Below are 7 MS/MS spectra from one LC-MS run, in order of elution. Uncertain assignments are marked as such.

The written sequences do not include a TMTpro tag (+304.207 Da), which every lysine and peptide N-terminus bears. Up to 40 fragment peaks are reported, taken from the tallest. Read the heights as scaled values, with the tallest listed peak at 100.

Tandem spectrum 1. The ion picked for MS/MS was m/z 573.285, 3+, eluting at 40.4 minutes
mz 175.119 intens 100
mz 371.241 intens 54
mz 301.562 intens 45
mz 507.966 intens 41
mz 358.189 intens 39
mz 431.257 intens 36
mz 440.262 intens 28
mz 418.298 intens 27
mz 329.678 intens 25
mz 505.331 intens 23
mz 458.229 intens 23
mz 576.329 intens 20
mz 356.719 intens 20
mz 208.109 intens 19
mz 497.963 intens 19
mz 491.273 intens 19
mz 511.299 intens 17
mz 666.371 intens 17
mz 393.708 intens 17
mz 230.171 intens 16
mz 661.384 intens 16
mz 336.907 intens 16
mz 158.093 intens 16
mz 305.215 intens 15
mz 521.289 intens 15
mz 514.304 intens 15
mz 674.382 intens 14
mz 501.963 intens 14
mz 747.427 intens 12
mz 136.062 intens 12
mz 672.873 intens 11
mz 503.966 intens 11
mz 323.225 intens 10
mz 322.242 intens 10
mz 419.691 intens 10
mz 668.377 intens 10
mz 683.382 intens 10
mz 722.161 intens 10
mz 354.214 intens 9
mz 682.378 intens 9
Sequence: LSSS[Phospho]PPRAS[Phospho]PVR (prob. 85%); LSS[Phospho]SPPRAS[Phospho]PVR (prob. 15%)
Too few site-determining ions to place the modification firmly.
Modified residues: phosphorylation on S4 and phosphorylation on S9
Species: Mus musculus
Measured neutral mass: 1716.833 Da
Peak assignments, assuming the first:
mz 175.119 intens 100 (y1)
mz 371.241 intens 54 (y3)
mz 301.562 intens 45 (?)
mz 507.966 intens 41 (?)
mz 358.189 intens 39 (?)
mz 431.257 intens 36 (y8-H3PO4++)
mz 440.262 intens 28 (y4-H3PO4)
mz 418.298 intens 27 (b1)
mz 329.678 intens 25 (?)
mz 505.331 intens 23 (b2)
mz 458.229 intens 23 (?)
mz 576.329 intens 20 (?)
mz 356.719 intens 20 (?)
mz 208.109 intens 19 (?)
mz 497.963 intens 19 (?)
mz 491.273 intens 19 (?)
mz 511.299 intens 17 (y5-H3PO4)
mz 666.371 intens 17 (?)
mz 393.708 intens 17 (?)
mz 230.171 intens 16 (?)
mz 661.384 intens 16 (b4-H3PO4)
mz 336.907 intens 16 (?)
mz 158.093 intens 16 (y1-NH3)
mz 305.215 intens 15 (whole tag)
mz 521.289 intens 15 (?)
mz 514.304 intens 15 (?)
mz 674.382 intens 14 (?)
mz 501.963 intens 14 (?)
mz 747.427 intens 12 (?)
mz 136.062 intens 12 (?)
mz 672.873 intens 11 (?)
mz 503.966 intens 11 (?)
mz 323.225 intens 10 (?)
mz 322.242 intens 10 (?)
mz 419.691 intens 10 (?)
mz 668.377 intens 10 (?)
mz 683.382 intens 10 (?)
mz 722.161 intens 10 (?)
mz 354.214 intens 9 (y3-NH3)
mz 682.378 intens 9 (?)

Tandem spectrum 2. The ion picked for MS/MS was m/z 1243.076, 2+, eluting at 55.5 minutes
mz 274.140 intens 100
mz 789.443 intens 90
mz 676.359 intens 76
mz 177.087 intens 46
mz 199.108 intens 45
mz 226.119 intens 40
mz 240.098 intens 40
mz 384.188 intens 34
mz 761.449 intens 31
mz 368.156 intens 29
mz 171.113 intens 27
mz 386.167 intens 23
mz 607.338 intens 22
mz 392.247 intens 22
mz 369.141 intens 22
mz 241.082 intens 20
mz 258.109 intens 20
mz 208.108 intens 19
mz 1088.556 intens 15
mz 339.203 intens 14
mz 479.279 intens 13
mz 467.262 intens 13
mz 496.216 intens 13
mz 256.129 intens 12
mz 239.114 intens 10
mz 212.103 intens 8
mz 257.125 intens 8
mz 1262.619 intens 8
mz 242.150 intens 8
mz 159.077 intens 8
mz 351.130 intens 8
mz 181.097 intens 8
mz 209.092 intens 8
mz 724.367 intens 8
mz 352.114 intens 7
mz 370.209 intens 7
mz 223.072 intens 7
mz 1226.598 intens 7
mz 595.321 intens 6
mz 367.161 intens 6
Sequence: SSQS[Phospho]LPSDSSPQLQQEQPTG (prob. 50%); SSQSLPSDSS[Phospho]PQLQQEQPTG (prob. 25%); SSQSLPS[Phospho]DSSPQLQQEQPTG (prob. 5%); other (prob. 20%)
Too few site-determining ions to place the modification firmly.
Species: Mus musculus
Measured neutral mass: 2484.137 Da
Peak assignments, assuming the first:
mz 274.140 intens 100 (y3)
mz 789.443 intens 90 (b5-H3PO4)
mz 676.359 intens 76 (b4-H3PO4)
mz 177.087 intens 46 (y2)
mz 199.108 intens 45 (PT internal)
mz 226.119 intens 40 (PQ internal)
mz 240.098 intens 40 (QE-H2O internal)
mz 384.188 intens 34 (y4-H2O)
mz 761.449 intens 31 (?)
mz 368.156 intens 29 (QQE-H2O internal)
mz 171.113 intens 27 (PT-CO internal)
mz 386.167 intens 23 (QQE internal)
mz 607.338 intens 22 (b3)
mz 392.247 intens 22 (b1)
mz 369.141 intens 22 (?)
mz 241.082 intens 20 (?)
mz 258.109 intens 20 (QE internal)
mz 208.108 intens 19 (?)
mz 1088.556 intens 15 (b8-H3PO4)
mz 339.203 intens 14 (PQL internal)
mz 479.279 intens 13 (b2)
mz 467.262 intens 13 (PQLQ internal)
mz 496.216 intens 13 (?)
mz 256.129 intens 12 (y3-H2O)
mz 239.114 intens 10 (?)
mz 212.103 intens 8 (?)
mz 257.125 intens 8 (QQ internal)
mz 1262.619 intens 8 (b10-H3PO4)
mz 242.150 intens 8 (QL internal)
mz 159.077 intens 8 (y2-H2O)
mz 351.130 intens 8 (?)
mz 181.097 intens 8 (PT-H2O internal)
mz 209.092 intens 8 (?)
mz 724.367 intens 8 (PQLQQE internal)
mz 352.114 intens 7 (?)
mz 370.209 intens 7 (QLQ internal)
mz 223.072 intens 7 (?)
mz 1226.598 intens 7 (?)
mz 595.321 intens 6 (PQLQQ internal)
mz 367.161 intens 6 (?)

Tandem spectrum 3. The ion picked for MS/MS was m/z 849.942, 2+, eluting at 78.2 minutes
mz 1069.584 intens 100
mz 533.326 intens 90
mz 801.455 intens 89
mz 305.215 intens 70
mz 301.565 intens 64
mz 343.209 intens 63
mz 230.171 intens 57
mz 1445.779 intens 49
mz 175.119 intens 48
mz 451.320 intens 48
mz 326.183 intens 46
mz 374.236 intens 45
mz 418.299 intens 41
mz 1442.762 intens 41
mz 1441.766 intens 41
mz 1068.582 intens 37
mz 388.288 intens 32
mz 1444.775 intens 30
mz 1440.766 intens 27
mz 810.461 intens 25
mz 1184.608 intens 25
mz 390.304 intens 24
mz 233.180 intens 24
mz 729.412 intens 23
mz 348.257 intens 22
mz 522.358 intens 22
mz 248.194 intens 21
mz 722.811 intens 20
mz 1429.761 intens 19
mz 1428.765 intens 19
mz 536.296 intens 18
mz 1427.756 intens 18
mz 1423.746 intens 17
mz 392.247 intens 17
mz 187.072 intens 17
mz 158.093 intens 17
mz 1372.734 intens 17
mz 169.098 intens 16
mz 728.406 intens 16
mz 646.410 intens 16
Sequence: LDLT[Phospho]GSGGTAVPAR (prob. 50%); LDLTGS[Phospho]GGTAVPAR (prob. 35%)
Too few site-determining ions to place the modification firmly.
Species: Mus musculus
Measured neutral mass: 1697.869 Da
Peak assignments, assuming the first:
mz 1069.584 intens 100 (?)
mz 533.326 intens 90 (b2)
mz 801.455 intens 89 (?)
mz 305.215 intens 70 (whole tag)
mz 301.565 intens 64 (?)
mz 343.209 intens 63 (y3)
mz 230.171 intens 57 (?)
mz 1445.779 intens 49 (?)
mz 175.119 intens 48 (y1)
mz 451.320 intens 48 (?)
mz 326.183 intens 46 (y3-NH3)
mz 374.236 intens 45 (?)
mz 418.299 intens 41 (b1)
mz 1442.762 intens 41 (?)
mz 1441.766 intens 41 (?)
mz 1068.582 intens 37 (y12-H3PO4)
mz 388.288 intens 32 (?)
mz 1444.775 intens 30 (?)
mz 1440.766 intens 27 (?)
mz 810.461 intens 25 (?)
mz 1184.608 intens 25 (?)
mz 390.304 intens 24 (a1)
mz 233.180 intens 24 (?)
mz 729.412 intens 23 (?)
mz 348.257 intens 22 (?)
mz 522.358 intens 22 (?)
mz 248.194 intens 21 (?)
mz 722.811 intens 20 (?)
mz 1429.761 intens 19 (?)
mz 1428.765 intens 19 (?)
mz 536.296 intens 18 (?)
mz 1427.756 intens 18 (?)
mz 1423.746 intens 17 (?)
mz 392.247 intens 17 (?)
mz 187.072 intens 17 (?)
mz 158.093 intens 17 (y1-NH3)
mz 1372.734 intens 17 (?)
mz 169.098 intens 16 (?)
mz 728.406 intens 16 (y8)
mz 646.410 intens 16 (b3)

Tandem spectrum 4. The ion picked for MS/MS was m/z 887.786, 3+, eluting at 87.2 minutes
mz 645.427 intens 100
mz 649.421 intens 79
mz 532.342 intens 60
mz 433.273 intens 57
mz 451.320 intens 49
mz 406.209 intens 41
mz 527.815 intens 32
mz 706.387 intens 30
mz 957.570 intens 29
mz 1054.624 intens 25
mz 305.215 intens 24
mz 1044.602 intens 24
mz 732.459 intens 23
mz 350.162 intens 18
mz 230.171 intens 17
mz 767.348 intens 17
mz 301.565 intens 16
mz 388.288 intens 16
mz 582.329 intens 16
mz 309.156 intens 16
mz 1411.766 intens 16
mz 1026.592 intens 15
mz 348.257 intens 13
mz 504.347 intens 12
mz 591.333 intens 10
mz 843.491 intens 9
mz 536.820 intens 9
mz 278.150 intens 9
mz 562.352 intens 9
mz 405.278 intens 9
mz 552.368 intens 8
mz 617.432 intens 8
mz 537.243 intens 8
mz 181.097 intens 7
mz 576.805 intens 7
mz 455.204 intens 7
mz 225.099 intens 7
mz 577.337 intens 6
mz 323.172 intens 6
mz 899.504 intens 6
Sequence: QVLPSGASHFT[Phospho]PPQT[Phospho]PTK (prob. 85%); QVLPS[Phospho]GASHFTPPQT[Phospho]PTK (prob. 10%)
Too few site-determining ions to place the modification firmly.
Modified residues: phosphorylation on T11 and phosphorylation on T15
Species: Mus musculus
Measured neutral mass: 2660.336 Da
Peak assignments, assuming the first:
mz 645.427 intens 100 (b3)
mz 649.421 intens 79 (y3)
mz 532.342 intens 60 (b2)
mz 433.273 intens 57 (b1)
mz 451.320 intens 49 (y1)
mz 406.209 intens 41 (?)
mz 527.815 intens 32 (y7-H3PO4++)
mz 706.387 intens 30 (b11-H3PO4++)
mz 957.570 intens 29 (b7)
mz 1054.624 intens 25 (y7-H3PO4)
mz 305.215 intens 24 (whole tag)
mz 1044.602 intens 24 (b8)
mz 732.459 intens 23 (y4-H3PO4)
mz 350.162 intens 18 (?)
mz 230.171 intens 17 (?)
mz 767.348 intens 17 (?)
mz 301.565 intens 16 (?)
mz 388.288 intens 16 (?)
mz 582.329 intens 16 (b9-H2O++)
mz 309.156 intens 16 (?)
mz 1411.766 intens 16 (b11-H3PO4)
mz 1026.592 intens 15 (b8-H2O)
mz 348.257 intens 13 (?)
mz 504.347 intens 12 (a2)
mz 591.333 intens 10 (b9++)
mz 843.491 intens 9 (?)
mz 536.820 intens 9 (?)
mz 278.150 intens 9 (?)
mz 562.352 intens 9 (?)
mz 405.278 intens 9 (a1)
mz 552.368 intens 8 (y2)
mz 617.432 intens 8 (a3)
mz 537.243 intens 8 (PSGASH internal)
mz 181.097 intens 7 (?)
mz 576.805 intens 7 (y7++)
mz 455.204 intens 7 (?)
mz 225.099 intens 7 (SH internal)
mz 577.337 intens 6 (?)
mz 323.172 intens 6 (PPQ internal)
mz 899.504 intens 6 (?)

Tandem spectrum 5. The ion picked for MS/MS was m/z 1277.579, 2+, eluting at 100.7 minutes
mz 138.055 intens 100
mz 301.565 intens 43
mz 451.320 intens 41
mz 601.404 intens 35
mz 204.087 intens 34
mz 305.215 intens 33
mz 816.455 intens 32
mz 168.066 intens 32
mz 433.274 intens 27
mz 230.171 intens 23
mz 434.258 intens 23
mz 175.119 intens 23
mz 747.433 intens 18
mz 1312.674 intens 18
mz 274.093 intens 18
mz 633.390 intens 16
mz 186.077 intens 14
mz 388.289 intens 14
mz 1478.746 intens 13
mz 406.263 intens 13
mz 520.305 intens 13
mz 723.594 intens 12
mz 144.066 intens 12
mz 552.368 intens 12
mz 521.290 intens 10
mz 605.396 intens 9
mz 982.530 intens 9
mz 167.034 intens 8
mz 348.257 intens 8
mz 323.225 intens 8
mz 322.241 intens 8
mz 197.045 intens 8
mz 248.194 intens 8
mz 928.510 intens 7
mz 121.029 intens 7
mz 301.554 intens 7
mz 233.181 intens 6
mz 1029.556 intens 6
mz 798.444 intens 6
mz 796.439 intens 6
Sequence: QSLNS[Phospho]PS[Phospho]PGETEM[Oxidation]DLLVTR (prob. 50%); QSLNS[Phospho]PSPGET[Phospho]EM[Oxidation]DLLVTR (prob. 30%); QSLNSPS[Phospho]PGET[Phospho]EM[Oxidation]DLLVTR (prob. 5%)
Too few site-determining ions to place the modification firmly.
Measured neutral mass: 2553.143 Da
Peak assignments, assuming the first:
mz 138.055 intens 100 (?)
mz 301.565 intens 43 (?)
mz 451.320 intens 41 (?)
mz 601.404 intens 35 (y5)
mz 204.087 intens 34 (?)
mz 305.215 intens 33 (whole tag)
mz 816.455 intens 32 (b5-H3PO4)
mz 168.066 intens 32 (?)
mz 433.274 intens 27 (b1)
mz 230.171 intens 23 (?)
mz 434.258 intens 23 (?)
mz 175.119 intens 23 (y1)
mz 747.433 intens 18 (b4)
mz 1312.674 intens 18 (y12-CH4SO)
mz 274.093 intens 18 (?)
mz 633.390 intens 16 (b3)
mz 186.077 intens 14 (?)
mz 388.289 intens 14 (?)
mz 1478.746 intens 13 (?)
mz 406.263 intens 13 (?)
mz 520.305 intens 13 (b2)
mz 723.594 intens 12 (?)
mz 144.066 intens 12 (?)
mz 552.368 intens 12 (?)
mz 521.290 intens 10 (?)
mz 605.396 intens 9 (a3)
mz 982.530 intens 9 (?)
mz 167.034 intens 8 (?)
mz 348.257 intens 8 (?)
mz 323.225 intens 8 (?)
mz 322.241 intens 8 (?)
mz 197.045 intens 8 (?)
mz 248.194 intens 8 (?)
mz 928.510 intens 7 (y8-CH4SO)
mz 121.029 intens 7 (?)
mz 301.554 intens 7 (?)
mz 233.181 intens 6 (?)
mz 1029.556 intens 6 (y9-CH4SO)
mz 798.444 intens 6 (?)
mz 796.439 intens 6 (?)

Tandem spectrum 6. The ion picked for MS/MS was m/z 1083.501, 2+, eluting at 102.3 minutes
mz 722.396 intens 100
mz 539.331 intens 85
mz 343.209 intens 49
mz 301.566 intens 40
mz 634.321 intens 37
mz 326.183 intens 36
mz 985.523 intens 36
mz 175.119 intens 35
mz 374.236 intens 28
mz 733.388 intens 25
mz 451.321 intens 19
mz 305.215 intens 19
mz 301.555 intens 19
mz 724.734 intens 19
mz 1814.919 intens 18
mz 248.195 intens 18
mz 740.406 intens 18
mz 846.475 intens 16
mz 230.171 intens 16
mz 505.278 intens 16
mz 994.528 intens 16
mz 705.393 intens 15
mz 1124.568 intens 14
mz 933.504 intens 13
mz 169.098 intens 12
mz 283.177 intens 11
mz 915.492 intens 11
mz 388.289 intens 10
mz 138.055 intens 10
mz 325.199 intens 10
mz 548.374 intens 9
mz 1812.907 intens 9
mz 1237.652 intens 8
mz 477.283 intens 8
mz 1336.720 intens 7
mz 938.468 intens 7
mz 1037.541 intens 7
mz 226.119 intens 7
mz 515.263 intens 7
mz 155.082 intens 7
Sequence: S[Phospho]MEVLSVTDGGS[Phospho]PVPAR (prob. 85%); S[Phospho]MEVLSVT[Phospho]DGGSPVPAR (prob. 15%)
Too few site-determining ions to place the modification firmly.
Modified residues: phosphorylation on S1 and phosphorylation on S12
Species: Mus musculus
Measured neutral mass: 2164.987 Da
Peak assignments, assuming the first:
mz 722.396 intens 100 (y8-H3PO4)
mz 539.331 intens 85 (y5)
mz 343.209 intens 49 (y3)
mz 301.566 intens 40 (?)
mz 634.321 intens 37 (b3-H3PO4)
mz 326.183 intens 36 (y3-NH3)
mz 985.523 intens 36 (?)
mz 175.119 intens 35 (y1)
mz 374.236 intens 28 (?)
mz 733.388 intens 25 (b4-H3PO4)
mz 451.321 intens 19 (?)
mz 305.215 intens 19 (whole tag)
mz 301.555 intens 19 (?)
mz 724.734 intens 19 (?)
mz 1814.919 intens 18 (?)
mz 248.195 intens 18 (?)
mz 740.406 intens 18 (?)
mz 846.475 intens 16 (b5-H3PO4)
mz 230.171 intens 16 (?)
mz 505.278 intens 16 (b2-H3PO4)
mz 994.528 intens 16 (?)
mz 705.393 intens 15 (?)
mz 1124.568 intens 14 (y12-H3PO4)
mz 933.504 intens 13 (b6-H3PO4)
mz 169.098 intens 12 (PA internal)
mz 283.177 intens 11 (?)
mz 915.492 intens 11 (?)
mz 388.289 intens 10 (?)
mz 138.055 intens 10 (?)
mz 325.199 intens 10 (y3-H2O)
mz 548.374 intens 9 (?)
mz 1812.907 intens 9 (?)
mz 1237.652 intens 8 (y13-H3PO4)
mz 477.283 intens 8 (?)
mz 1336.720 intens 7 (y14-H3PO4)
mz 938.468 intens 7 (y10-H3PO4)
mz 1037.541 intens 7 (y11-H3PO4)
mz 226.119 intens 7 (?)
mz 515.263 intens 7 (?)
mz 155.082 intens 7 (?)

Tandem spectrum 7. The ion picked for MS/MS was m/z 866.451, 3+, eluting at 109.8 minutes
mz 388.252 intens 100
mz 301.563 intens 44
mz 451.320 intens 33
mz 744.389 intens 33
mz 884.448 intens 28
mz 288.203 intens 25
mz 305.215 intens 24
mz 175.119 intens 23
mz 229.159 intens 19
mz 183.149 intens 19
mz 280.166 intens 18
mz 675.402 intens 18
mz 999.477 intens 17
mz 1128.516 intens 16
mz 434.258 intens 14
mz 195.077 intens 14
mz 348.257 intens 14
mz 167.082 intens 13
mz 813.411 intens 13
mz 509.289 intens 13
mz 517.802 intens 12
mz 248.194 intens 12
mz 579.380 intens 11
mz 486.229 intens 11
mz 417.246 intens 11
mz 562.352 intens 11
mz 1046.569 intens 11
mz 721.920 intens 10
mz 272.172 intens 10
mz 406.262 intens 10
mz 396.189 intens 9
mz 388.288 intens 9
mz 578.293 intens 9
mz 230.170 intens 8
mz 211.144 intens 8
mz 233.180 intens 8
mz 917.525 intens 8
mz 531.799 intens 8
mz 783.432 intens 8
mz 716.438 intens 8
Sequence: ELQLEELES[Phospho]PDITHQK (prob. 65%); ELQLEELESPDIT[Phospho]HQK (prob. 25%)
Too few site-determining ions to place the modification firmly.
Measured neutral mass: 2596.331 Da
Peak assignments, assuming the first:
mz 388.252 intens 100 (?)
mz 301.563 intens 44 (?)
mz 451.320 intens 33 (y1)
mz 744.389 intens 33 (?)
mz 884.448 intens 28 (?)
mz 288.203 intens 25 (?)
mz 305.215 intens 24 (whole tag)
mz 175.119 intens 23 (?)
mz 229.159 intens 19 (?)
mz 183.149 intens 19 (?)
mz 280.166 intens 18 (?)
mz 675.402 intens 18 (b3)
mz 999.477 intens 17 (?)
mz 1128.516 intens 16 (?)
mz 434.258 intens 14 (b1)
mz 195.077 intens 14 (?)
mz 348.257 intens 14 (?)
mz 167.082 intens 13 (?)
mz 813.411 intens 13 (?)
mz 509.289 intens 13 (?)
mz 517.802 intens 12 (?)
mz 248.194 intens 12 (?)
mz 579.380 intens 11 (y2)
mz 486.229 intens 11 (?)
mz 417.246 intens 11 (?)
mz 562.352 intens 11 (y2-NH3)
mz 1046.569 intens 11 (b6)
mz 721.920 intens 10 (?)
mz 272.172 intens 10 (?)
mz 406.262 intens 10 (a1)
mz 396.189 intens 9 (?)
mz 388.288 intens 9 (?)
mz 578.293 intens 9 (?)
mz 230.170 intens 8 (?)
mz 211.144 intens 8 (?)
mz 233.180 intens 8 (?)
mz 917.525 intens 8 (b5)
mz 531.799 intens 8 (?)
mz 783.432 intens 8 (?)
mz 716.438 intens 8 (y3)

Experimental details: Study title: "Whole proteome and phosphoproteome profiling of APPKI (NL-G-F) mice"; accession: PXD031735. Sampled organism(s): Mus musculus. Brain proteome and phosphoproteome of APP knock-in (NL-G-F) mice were profiled with TMT labelling and compared with wild type controls to understand molecular changes in amyloid pathology. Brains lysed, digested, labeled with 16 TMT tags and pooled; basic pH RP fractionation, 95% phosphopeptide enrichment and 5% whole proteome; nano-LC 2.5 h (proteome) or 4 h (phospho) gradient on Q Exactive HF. Enzyme used for proteolysis: trypsin. The measurements used Q Exactive HF as the mass spectrometer and HCD for fragmentation.